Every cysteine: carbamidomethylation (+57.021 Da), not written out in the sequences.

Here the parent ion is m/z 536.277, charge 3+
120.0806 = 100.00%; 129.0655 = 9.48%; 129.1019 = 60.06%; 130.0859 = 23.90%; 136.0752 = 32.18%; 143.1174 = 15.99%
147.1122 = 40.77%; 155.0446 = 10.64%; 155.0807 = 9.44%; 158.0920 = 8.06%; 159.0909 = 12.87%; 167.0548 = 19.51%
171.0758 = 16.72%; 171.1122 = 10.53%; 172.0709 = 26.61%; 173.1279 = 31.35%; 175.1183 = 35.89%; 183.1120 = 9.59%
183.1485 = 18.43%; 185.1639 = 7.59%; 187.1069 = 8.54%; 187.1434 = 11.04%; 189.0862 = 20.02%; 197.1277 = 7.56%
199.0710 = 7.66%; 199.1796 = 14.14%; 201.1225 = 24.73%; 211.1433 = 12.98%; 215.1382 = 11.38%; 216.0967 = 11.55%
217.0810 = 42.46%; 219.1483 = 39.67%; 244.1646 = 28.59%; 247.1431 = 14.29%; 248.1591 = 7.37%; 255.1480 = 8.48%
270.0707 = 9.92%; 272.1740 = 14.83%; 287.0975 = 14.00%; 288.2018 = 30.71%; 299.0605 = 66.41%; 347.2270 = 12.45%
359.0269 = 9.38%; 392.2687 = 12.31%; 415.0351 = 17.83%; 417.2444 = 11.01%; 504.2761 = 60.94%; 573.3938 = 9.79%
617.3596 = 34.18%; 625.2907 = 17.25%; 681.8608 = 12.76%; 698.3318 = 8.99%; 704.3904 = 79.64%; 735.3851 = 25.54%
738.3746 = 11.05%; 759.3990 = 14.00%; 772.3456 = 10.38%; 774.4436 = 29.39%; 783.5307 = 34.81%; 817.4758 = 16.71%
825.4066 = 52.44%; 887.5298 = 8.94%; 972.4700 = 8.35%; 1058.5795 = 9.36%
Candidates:
  TDVSQTGTLSLSELR [0.90]
Modifications: none | Elemental formula: C66H115N19O27 | Monoisotopic mass: 1605.8210 Da | Intensity explained: 26% | Bond coverage: 8 of 14 | Protein: Zgc:136872 (LOC115565930, A0A671WTC6) | Position in protein: 532-546 | Organism: Sparus aurata | Measured neutral mass: 1605.809 Da | Stretches of unproven order: T1-D2, V3-T8
Labelled peaks: y1-NH3 (158.0920) | y1 (175.1183) | a2 (189.0862) | b2-H2O (199.0710) | b2 (217.0810) | y2 (288.2018) | y3 (417.2444) | y4 (504.2761) | y5 (617.3596) | y6 (704.3904) | b8-H2O (772.3456) | y7 (817.4758) | y10-H2O (1058.5795)

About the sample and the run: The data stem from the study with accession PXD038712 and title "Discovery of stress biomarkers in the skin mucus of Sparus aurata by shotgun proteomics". Species: Sparus aurata. The sample: material: skin mucus; treatment: hypoxia. Protease for the digest: trypsin. MS used: Q Exactive.